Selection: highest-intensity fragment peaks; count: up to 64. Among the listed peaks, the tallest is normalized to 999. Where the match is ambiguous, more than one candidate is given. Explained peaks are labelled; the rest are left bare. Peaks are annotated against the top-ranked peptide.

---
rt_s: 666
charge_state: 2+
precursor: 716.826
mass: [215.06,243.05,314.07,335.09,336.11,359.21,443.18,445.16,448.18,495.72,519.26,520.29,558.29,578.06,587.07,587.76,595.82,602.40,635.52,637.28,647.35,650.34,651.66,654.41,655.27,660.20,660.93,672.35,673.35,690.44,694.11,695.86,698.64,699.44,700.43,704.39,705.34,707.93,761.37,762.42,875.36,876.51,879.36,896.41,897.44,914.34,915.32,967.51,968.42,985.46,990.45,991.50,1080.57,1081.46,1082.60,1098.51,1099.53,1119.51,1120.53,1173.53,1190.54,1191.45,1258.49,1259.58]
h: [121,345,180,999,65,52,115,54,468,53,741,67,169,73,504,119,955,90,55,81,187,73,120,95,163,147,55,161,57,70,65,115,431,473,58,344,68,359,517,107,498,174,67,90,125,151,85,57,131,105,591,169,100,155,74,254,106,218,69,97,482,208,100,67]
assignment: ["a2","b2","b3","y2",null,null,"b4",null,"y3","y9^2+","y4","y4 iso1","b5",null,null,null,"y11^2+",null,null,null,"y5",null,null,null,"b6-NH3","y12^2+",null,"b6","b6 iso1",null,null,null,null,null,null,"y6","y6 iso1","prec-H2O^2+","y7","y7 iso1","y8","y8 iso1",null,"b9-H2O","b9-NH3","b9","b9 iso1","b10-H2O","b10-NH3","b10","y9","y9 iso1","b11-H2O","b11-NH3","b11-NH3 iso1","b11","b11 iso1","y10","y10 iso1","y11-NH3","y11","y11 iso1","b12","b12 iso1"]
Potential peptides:
  IEAEDNGGQAIC(cam)R | near certain
Protein: RNA editing associated helicase 2 (REH2, Q581T1)
Position in protein: 669-681
Species: Trypanosoma brucei

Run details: Species: Trypanosoma brucei brucei TREU927. Experimental condition: strain: TREU927; material: affinity-purified mitoribosomal small subunit assembly intermediate. Peptides were produced with trypsin as the protease. Run on LTQ Orbitrap Elite. Fragments were measured at unit resolution, so match them within 0.5 m/z.